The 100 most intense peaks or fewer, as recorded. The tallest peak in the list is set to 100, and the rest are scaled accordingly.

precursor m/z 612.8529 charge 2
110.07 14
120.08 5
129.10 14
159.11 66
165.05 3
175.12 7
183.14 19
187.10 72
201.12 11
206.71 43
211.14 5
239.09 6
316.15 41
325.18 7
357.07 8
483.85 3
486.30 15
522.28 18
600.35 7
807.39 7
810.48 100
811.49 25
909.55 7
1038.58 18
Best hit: SVEVPLNPITR (very strong, 99%)
PTMs: none
Elemental formula: C54H93N15O17
Calculated monoisotopic mass: 1223.6874 Da
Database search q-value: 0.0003
Order not shown by the fragments: S1-V2, P5-L6, P8-T10
Marked peaks: {"175.12": "y1", "486.30": "y4", "600.35": "y5", "810.48": "y7", "909.55": "y8", "1038.58": "y9", "187.10": "b2", "316.15": "b3", "159.11": "a2", "211.14": "internal PL", "325.18": "internal PLN", "811.49": "y7 13C"}

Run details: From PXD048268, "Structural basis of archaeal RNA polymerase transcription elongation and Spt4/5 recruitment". Origin (species): Pyrococcus furiosus. Digestion: trypsin. MS/MS acquired on Q Exactive HF.